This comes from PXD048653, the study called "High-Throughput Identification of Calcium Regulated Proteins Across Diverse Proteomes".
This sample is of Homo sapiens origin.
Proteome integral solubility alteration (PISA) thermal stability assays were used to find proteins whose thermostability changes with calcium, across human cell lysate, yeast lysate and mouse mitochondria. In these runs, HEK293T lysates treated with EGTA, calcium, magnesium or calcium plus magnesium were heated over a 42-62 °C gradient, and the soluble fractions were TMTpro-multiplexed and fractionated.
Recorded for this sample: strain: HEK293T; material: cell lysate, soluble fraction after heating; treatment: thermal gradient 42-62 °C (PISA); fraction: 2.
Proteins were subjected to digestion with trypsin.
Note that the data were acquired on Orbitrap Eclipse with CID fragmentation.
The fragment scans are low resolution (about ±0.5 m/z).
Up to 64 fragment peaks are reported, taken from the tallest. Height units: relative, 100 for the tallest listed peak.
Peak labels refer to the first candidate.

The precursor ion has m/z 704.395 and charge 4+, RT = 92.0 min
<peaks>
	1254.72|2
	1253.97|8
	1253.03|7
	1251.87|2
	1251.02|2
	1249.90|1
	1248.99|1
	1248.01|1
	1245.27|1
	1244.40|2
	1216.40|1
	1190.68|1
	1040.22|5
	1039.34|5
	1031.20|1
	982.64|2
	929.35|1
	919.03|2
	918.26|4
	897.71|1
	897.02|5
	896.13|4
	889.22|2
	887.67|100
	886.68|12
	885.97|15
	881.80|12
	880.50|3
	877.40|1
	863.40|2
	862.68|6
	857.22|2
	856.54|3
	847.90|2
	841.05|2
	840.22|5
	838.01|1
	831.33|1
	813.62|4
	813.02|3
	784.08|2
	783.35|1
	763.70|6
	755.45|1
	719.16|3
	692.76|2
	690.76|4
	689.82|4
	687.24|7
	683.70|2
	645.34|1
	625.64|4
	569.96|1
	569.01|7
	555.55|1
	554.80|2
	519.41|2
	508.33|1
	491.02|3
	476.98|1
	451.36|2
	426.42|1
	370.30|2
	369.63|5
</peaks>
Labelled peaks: b(3)++ 491.02, b(4)++ 519.41, b(5)++ 569.01, b(6)++ 625.64, y(9)++ 719.16, b(8)++ 763.70, b(9)++ 813.02, y(11)++ 840.22, b(10)++ 856.54, y(13)++ 918.26
Likeliest peptide: (+304.21)-K(+304.21)NEGVIEFVSYSDMK(+304.21)R [very strong, 99%]
Modifications: a TMTpro tag on the N-terminus, a TMTpro tag on K1 and a TMTpro tag on K15
Chemical formula: C107[13C]21H207N25[15N]6O36S
Theoretical neutral mass: 2813.5567 Da
Taxon: Homo sapiens